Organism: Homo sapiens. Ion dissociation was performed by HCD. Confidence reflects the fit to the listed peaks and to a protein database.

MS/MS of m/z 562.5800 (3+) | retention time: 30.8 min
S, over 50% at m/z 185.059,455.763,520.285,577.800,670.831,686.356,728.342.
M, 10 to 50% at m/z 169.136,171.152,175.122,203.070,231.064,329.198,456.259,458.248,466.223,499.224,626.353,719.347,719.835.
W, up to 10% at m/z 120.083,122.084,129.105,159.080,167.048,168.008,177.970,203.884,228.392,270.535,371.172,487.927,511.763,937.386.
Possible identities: {"DDDGEDEGARPAPWR": "99%"}
Modifications: none
Formula: C69H100N22O28
Theoretical neutral mass: 1684.7077 Da
Precursor mass error: +6.2 ppm
Bond coverage: 8 of 14
Source protein: Synaptosomal-associated protein 29 (SNAP29, O95721)
Protein positions: 12-26
Species: Homo sapiens
Labelled peaks: 175.122 y1, 203.070 a2, 231.064 b2, 455.763 y8++, 458.248 y3, 511.763 y9-NH3++, 520.285 y9++, 577.800 y10++, 626.353 y5, 670.831 y12++, 719.347 y13-H2O++, 719.835 y13-NH3++, 728.342 y13++